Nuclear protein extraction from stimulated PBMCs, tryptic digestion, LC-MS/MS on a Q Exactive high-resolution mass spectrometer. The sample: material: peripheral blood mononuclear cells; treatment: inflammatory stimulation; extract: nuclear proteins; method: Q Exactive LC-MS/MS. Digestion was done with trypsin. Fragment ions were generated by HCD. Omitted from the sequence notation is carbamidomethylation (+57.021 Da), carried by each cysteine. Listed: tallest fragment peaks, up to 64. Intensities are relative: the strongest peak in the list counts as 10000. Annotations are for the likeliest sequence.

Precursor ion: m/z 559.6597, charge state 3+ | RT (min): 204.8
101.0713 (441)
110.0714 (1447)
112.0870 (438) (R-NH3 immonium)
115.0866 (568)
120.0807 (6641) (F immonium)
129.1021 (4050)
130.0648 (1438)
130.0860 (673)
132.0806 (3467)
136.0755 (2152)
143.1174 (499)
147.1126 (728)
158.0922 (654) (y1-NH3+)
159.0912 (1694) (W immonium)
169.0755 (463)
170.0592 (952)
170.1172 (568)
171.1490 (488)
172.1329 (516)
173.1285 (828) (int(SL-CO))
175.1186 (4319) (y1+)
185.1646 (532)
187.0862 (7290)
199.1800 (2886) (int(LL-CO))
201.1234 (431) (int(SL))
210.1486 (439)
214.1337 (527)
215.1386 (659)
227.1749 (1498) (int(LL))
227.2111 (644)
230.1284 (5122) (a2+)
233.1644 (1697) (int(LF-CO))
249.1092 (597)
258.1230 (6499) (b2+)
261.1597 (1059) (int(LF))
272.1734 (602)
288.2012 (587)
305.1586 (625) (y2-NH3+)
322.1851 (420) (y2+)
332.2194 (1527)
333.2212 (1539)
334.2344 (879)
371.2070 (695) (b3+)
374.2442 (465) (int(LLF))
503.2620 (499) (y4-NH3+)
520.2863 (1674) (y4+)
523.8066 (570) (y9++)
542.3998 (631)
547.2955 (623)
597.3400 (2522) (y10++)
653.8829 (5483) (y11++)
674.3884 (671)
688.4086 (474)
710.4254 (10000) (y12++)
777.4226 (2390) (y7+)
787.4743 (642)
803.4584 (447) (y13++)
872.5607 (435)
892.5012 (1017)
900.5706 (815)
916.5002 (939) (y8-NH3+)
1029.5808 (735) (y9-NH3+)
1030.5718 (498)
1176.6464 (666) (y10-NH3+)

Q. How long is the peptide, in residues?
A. Residue count: 14.

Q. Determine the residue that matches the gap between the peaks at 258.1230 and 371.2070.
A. With a residue mass of 113.0841, leucine or isoleucine (L/I) matches the gap of 113.0840.

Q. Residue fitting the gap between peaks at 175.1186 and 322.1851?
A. For a gap of 147.0665, the match is phenylalanine (F), with residue mass 147.0684.

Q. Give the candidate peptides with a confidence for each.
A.
1. AWLLFLRGSLPTFR: 99%

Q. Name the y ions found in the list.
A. y1, y2, y4, y7, y9, y10, y11, y12 and y13.

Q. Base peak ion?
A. The signal at m/z 710.4254 is annotated y12++: the last 12 residues (LLFLRGSLPTFR), charge 2+.